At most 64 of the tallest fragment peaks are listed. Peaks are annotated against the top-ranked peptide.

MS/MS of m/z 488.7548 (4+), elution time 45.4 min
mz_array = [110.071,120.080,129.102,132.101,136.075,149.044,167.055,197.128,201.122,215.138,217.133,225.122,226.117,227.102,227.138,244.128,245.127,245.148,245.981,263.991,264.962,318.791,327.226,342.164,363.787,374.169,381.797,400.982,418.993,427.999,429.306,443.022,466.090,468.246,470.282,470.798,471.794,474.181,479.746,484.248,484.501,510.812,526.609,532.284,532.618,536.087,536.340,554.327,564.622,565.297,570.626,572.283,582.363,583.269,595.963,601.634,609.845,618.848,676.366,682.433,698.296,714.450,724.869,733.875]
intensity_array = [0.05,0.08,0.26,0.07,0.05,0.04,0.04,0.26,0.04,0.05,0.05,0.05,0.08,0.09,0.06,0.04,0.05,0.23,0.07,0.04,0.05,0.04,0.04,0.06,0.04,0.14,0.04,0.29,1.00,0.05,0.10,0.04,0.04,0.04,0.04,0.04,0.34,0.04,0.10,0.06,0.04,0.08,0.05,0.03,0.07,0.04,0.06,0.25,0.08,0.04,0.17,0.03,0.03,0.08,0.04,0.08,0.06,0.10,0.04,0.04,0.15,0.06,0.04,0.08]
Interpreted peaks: 132.101 [y(1) +L]; 510.812 [y(8)^2]; 554.327 [y(9)^2 +S]; 618.848 [y(10)^2 +E]; 676.366 [y(11)^2 +D]; 733.875 [y(12)^2 +D]; 532.284 [y(13)^3 +K]; 570.626 [y(14)^3 +D]; 609.845 [y(10)-18^2]; 724.869 [y(12)-18^2]; 225.122 [b(2)-18]; 468.246 [b(4)-18]; 583.269 [b(5)-18]; 698.296 [b(6)-18]; 215.138 [a(2)]; 484.248 [prec-18^4]; 484.501 [prec-17^4]; 474.181 [DKDD internal]; 136.075 [imm Y]
Interpretation: ELDKDDESLRKYKEAL
Probability: 99%
Mods: none
Calculated mass: 1950.9898 Da
Mass error: +0.1 ppm
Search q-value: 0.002
Protein match: Rho GDP-dissociation inhibitor 1 (ARHGDIA, P52565)
Measured neutral mass: 1950.990 Da
Stretches of unproven order: E1-L2, L9-A15

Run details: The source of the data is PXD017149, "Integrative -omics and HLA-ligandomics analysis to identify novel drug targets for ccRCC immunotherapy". Sample source (organism): Homo sapiens. Experimental condition: material: tumor tissue; clinical group: clear cell renal cell carcinoma; extract: HLA class II peptides (Tü39 and L243 immunoprecipitation). Digestion: none; peptides measured without protease treatment. Acquisition: HCD on LTQ Orbitrap.